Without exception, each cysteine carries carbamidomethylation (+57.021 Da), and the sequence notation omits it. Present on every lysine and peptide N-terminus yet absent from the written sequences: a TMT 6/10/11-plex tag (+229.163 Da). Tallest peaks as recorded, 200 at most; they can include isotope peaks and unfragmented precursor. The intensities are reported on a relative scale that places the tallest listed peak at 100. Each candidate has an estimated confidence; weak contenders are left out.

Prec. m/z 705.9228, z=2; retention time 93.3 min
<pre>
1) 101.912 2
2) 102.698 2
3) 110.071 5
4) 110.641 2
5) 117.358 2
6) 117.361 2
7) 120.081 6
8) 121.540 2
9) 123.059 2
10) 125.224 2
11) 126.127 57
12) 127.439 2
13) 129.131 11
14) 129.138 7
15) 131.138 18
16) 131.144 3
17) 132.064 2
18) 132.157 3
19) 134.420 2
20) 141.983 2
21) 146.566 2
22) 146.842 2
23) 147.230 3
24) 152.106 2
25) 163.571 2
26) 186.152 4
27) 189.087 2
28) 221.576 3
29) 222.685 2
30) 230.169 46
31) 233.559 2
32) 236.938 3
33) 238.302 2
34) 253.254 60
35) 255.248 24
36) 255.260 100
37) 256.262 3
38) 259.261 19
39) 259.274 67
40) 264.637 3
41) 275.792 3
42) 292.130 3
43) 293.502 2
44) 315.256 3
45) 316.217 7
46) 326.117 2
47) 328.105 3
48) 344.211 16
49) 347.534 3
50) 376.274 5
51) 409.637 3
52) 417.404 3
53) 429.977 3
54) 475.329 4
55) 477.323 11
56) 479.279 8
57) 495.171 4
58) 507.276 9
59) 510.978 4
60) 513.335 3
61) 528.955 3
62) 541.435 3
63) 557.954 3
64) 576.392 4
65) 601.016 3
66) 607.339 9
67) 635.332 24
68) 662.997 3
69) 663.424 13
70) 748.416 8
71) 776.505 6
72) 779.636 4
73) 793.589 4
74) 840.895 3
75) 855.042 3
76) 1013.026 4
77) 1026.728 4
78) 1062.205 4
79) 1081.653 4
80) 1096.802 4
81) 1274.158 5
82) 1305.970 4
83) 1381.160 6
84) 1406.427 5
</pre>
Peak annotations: 376.274 y(1) +K, 477.323 y(2) +T, 576.392 y(3) +V, 663.424 y(4) +S, 776.505 y(5) +I, 344.211 b(1) +N, 507.276 b(2) +Y, 635.332 b(3) +Q, 748.416 b(4) +I, 316.217 a(1), 479.279 a(2), 607.339 a(3), 230.169 cleaved tag, 126.127 tag reporter, 129.131 tag reporter, 129.138 tag reporter, 131.138 tag reporter, 131.144 tag reporter
Top hit: NYQISVTK
ID confidence: 99%
Alternative assignments: none found
Modified residues: only the fixed ones; Calculated monoisotopic mass: 1409.8284 Da; Backbone bonds with an ion: 7 of 7; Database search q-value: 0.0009; Neutral mass: 1409.831 Da

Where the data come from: The sample was taken from Mytilus galloprovincialis. Experimental condition: run type: fraction series; material: hemocytes; tmt mix: 5 control and 5 Vibrio splendidus infected pools; fraction: high pH fraction 6. Digestion was done with trypsin. The mass spectrometer was LTQ Orbitrap Elite.